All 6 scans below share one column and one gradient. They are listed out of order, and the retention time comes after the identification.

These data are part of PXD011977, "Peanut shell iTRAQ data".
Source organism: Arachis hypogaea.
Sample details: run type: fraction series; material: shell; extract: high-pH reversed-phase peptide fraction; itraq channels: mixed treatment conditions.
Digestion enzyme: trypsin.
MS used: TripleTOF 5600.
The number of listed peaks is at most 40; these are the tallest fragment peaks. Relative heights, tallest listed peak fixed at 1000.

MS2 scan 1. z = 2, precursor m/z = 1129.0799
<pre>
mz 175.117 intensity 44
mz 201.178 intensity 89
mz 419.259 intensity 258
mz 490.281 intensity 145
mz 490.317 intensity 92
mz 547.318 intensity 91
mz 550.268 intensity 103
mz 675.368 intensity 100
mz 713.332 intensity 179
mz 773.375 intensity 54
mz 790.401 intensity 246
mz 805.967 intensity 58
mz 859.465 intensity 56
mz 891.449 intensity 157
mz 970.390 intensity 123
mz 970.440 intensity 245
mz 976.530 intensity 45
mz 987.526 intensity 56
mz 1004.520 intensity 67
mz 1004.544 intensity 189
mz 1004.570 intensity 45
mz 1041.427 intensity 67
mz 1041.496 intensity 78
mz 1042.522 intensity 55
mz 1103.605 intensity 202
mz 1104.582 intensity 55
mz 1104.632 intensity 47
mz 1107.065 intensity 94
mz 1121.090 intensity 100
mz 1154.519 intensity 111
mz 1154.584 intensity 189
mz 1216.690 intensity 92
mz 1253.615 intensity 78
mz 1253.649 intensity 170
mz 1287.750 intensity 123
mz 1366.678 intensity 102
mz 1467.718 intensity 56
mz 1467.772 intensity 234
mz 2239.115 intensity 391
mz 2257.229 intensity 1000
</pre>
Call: [iTRAQ8plex]-NAGQDTIVLAGAEYGSGSSR
Confidence in the match: near certain
Identified fragments: 175.12 [y1], 419.26 [b1], 547.32 [b3], 550.27 [y6], 675.37 [b4], 713.33 [y7], 773.38 [b5-17], 790.40 [b5], 891.45 [b6], 970.44 [y10], 1004.52 [b7], 1103.61 [b8], 1216.69 [b9], 1253.62 [y13], 1366.68 [y14], 1467.72 [y15]
tR = 20.6 min

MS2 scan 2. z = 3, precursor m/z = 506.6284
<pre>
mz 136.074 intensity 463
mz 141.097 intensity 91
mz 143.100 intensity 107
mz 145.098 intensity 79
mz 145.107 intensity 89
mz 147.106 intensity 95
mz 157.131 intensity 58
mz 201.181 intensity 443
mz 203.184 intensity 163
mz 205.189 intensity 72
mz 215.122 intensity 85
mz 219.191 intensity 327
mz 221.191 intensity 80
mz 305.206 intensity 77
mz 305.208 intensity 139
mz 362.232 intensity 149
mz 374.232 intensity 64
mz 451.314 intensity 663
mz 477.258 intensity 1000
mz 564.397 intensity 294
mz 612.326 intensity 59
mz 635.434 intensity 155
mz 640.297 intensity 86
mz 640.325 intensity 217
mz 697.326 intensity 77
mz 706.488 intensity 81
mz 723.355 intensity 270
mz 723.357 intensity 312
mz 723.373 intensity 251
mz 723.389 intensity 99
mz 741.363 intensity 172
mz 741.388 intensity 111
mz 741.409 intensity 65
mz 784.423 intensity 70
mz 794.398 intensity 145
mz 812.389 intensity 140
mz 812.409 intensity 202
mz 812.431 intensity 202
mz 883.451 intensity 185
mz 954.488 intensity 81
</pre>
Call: [iTRAQ8plex]-GDYTAAALK[iTRAQ8plex]
Confidence in the match: near certain
Identified fragments: 136.07 [imm. Y], 305.21 [intact tag], 362.23 [b1], 451.31 [y1], 477.26 [b2], 564.40 [y2], 612.33 [a3], 635.43 [y3], 640.33 [b3], 706.49 [y4], 723.36 [b4-18], 741.36 [b4], 794.40 [b5-18], 812.41 [b5], 883.45 [b6], 954.49 [b7]
tR = 11.4 min

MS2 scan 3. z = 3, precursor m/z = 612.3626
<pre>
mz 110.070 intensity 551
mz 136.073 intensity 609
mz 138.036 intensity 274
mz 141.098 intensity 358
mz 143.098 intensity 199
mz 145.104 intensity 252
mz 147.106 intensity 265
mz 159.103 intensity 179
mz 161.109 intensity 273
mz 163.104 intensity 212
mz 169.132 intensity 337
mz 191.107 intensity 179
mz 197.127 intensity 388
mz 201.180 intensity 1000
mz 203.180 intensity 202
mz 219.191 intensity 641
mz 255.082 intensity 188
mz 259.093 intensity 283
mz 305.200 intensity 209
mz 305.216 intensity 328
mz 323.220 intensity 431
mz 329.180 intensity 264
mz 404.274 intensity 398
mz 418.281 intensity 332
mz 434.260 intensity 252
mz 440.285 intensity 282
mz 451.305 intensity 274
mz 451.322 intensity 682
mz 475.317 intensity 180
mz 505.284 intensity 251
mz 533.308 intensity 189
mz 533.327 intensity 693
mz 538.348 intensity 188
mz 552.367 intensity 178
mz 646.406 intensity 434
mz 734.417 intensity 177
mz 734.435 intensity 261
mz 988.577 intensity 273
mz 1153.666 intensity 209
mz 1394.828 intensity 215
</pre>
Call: [iTRAQ8plex]-VEIINDLPADK[iTRAQ8plex]
Confidence in the match: near certain
Identified fragments: 305.22 [intact tag], 404.27 [b1], 451.32 [y1], 533.33 [b2], 646.41 [b3], 734.44 [y4], 988.58 [b6]
tR = 32.3 min

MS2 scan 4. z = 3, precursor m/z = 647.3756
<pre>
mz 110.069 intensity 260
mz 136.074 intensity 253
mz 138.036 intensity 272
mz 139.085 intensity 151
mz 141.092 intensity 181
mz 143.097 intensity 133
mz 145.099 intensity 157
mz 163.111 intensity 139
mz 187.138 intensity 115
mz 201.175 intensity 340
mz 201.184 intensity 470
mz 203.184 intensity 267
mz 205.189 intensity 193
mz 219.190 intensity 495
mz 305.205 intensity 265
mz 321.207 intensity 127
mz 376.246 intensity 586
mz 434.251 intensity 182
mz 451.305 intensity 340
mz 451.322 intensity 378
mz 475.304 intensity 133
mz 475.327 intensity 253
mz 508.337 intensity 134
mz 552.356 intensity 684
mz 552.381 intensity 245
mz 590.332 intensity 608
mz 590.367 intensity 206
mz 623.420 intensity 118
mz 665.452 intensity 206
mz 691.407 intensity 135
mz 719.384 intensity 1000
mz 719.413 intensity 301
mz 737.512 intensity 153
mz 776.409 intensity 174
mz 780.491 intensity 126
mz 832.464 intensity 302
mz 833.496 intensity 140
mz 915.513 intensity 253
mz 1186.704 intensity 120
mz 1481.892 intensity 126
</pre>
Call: [iTRAQ8plex]-AVDEITLNDITK[iTRAQ8plex]
Confidence in the match: near certain
Identified fragments: 376.25 [b1], 451.32 [y1], 475.33 [b2], 552.36 [y2], 665.45 [y3], 719.38 [b4], 780.49 [y4], 832.46 [b5], 915.51 [b6-18]
tR = 31.2 min

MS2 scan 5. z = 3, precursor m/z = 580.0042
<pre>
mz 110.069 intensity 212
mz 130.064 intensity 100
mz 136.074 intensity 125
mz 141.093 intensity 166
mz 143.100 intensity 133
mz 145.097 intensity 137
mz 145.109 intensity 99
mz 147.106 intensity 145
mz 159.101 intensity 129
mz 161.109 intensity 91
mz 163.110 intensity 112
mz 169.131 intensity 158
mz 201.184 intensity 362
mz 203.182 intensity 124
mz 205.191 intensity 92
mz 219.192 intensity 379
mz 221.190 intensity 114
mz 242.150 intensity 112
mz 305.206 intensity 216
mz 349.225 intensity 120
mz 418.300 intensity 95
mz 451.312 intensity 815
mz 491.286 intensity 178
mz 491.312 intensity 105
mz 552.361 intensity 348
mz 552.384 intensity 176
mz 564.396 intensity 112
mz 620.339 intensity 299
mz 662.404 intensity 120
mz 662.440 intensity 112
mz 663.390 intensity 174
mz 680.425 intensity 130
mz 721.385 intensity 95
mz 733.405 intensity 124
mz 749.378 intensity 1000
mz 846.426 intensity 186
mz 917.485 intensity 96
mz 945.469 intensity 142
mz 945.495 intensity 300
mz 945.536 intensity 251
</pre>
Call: [iTRAQ8plex]-WEEPVLQTK[iTRAQ8plex]
Confidence in the match: near certain
Identified fragments: 242.15 [int. LQ], 451.31 [y1], 491.29 [b1], 552.36 [y2], 620.34 [b2], 662.40 [y3-18], 663.39 [y3-17], 680.43 [y3], 721.39 [a3], 749.38 [b3], 846.43 [b4], 945.50 [b5]
tR = 24.1 min

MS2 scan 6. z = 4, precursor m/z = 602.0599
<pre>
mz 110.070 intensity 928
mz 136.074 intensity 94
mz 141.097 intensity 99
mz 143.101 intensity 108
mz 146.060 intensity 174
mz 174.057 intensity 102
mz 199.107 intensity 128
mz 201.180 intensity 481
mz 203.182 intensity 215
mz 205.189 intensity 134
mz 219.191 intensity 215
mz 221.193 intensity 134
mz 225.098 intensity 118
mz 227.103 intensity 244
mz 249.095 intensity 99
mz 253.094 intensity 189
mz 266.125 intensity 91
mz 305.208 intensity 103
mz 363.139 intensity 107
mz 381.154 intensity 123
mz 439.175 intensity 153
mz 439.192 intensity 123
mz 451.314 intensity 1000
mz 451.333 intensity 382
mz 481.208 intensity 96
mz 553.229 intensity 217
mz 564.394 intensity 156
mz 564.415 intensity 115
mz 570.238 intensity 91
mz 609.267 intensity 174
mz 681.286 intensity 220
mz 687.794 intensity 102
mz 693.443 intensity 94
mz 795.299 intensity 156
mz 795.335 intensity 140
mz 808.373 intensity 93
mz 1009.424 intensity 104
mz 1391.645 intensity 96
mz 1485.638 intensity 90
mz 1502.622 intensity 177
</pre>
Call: [Acetyl]-MQHNQNVDIDHQLPEIK[iTRAQ8plex]
Confidence in the match: near certain
Identified fragments: 110.07 [imm. H], 174.06 [b1], 199.11 [int. PE-28], 225.10 [int. DH-28], 227.10 [int. PE], 253.09 [int. DH], 266.13 [int. QH], 381.15 [int. DHQ], 439.18 [b3], 439.19 [b7-17^2], 451.31 [y1], 553.23 [b4], 564.39 [y2], 681.29 [b5], 687.79 [b11^2], 693.44 [y3], 795.34 [b6], 808.37 [b13^2], 1009.42 [b8], 1485.64 [b12-17], 1502.62 [b12]
tR = 22.2 min